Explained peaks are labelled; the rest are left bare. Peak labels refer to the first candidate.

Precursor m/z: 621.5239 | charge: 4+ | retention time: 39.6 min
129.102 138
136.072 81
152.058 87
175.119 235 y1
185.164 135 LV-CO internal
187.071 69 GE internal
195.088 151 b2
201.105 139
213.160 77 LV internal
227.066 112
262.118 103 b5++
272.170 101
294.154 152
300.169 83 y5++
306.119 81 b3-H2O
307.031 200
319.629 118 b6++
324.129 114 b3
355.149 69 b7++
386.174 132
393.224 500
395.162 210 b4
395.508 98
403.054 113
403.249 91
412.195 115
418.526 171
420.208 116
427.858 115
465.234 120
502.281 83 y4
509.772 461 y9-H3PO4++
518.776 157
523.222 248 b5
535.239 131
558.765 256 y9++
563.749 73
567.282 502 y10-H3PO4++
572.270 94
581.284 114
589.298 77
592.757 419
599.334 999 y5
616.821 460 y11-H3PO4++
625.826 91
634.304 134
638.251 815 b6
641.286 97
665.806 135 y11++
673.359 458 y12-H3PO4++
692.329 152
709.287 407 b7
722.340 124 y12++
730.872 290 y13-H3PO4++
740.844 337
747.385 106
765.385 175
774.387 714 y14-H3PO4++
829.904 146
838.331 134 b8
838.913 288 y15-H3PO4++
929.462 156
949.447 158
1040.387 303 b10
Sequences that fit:
  HGEAQDAESDLVDGRHS(+79.97)PPMVR - firm
Monoisotopic mass: 2482.0697 Da | Precursor error: -1.3 ppm | Matched intensity: 61% | Bonds covered: 13 of 21 | Protein match: Phosphoribosyl pyrophosphate synthase-associated protein 2 (PRPSAP2, O60256) | Position in protein: 211-232 | Species: Homo sapiens | Observed mass: 2482.066 Da | Specificity: one end was not made by the enzyme

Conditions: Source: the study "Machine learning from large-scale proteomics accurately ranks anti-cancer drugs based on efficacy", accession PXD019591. The sample material stems from Homo sapiens. Urea lysis, trypsin digestion, Oasis HLB desalting, TiO2 phosphopeptide enrichment; LC-MS/MS on Dionex UltiMate 3000 with Q Exactive Plus, 60 min gradient, data-dependent HCD acquisition. Conditions of this sample: material: cancer cell line. The protease used was trypsin. Source instrument: Q Exactive Plus.